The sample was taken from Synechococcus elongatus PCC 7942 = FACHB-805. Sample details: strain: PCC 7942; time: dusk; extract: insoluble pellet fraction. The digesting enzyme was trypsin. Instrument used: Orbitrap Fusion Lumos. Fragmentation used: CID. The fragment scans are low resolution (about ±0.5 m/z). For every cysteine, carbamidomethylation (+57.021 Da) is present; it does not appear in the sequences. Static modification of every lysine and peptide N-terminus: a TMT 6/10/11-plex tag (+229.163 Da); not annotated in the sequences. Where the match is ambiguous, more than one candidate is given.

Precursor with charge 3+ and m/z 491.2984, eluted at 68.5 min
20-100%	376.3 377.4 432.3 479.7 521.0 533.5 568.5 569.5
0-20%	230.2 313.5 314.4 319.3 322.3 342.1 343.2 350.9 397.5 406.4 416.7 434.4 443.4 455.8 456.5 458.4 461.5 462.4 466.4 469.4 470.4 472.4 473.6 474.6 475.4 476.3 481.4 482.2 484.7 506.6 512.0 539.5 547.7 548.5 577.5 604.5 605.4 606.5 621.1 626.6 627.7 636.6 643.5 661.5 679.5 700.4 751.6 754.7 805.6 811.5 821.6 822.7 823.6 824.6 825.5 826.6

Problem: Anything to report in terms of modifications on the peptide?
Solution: No modifications to list.

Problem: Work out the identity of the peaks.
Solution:
319.3 y3
406.4 b6^2
432.3 y4
456.5 b2
470.4 b7^2
512.0 b8-H2O^2
521.0 b8^2
533.5 y5
568.5 b9-H2O^2
569.5 b3
577.5 b9^2
621.1 b10^2
626.6 b4
627.7 b4 isotope
643.5 y6-H2O
661.5 y6
754.7 b5
811.5 b6

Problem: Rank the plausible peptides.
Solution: IILGQGQTLSGR 99%

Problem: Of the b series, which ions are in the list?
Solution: b2, b3, b4, b5, b6, b7, b8, b9 and b10.

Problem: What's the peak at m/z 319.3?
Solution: The peak at m/z 319.3 comes from y3, that is, the last 3 residues (SGR), charge 1+.

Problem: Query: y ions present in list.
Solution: y3, y4, y5 and y6.